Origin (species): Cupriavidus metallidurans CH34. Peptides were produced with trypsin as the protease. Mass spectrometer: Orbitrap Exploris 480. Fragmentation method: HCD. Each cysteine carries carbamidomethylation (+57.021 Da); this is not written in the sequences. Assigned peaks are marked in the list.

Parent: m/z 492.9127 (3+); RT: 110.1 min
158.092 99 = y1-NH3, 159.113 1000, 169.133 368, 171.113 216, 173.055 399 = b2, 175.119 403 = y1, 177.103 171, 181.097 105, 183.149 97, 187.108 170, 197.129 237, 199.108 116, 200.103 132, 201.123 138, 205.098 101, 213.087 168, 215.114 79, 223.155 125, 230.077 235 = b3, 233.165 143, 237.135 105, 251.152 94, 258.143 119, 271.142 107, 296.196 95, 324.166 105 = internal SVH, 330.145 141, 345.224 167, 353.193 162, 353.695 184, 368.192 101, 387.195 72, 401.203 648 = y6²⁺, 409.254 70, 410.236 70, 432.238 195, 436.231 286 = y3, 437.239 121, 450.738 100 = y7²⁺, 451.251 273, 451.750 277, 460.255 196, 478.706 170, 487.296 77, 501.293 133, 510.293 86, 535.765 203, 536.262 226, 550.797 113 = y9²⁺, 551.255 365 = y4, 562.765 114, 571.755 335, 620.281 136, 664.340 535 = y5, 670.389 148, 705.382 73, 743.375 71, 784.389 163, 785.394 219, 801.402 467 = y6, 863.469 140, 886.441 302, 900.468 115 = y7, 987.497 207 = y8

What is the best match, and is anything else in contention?
DGGFLSVHIDFNR (99%)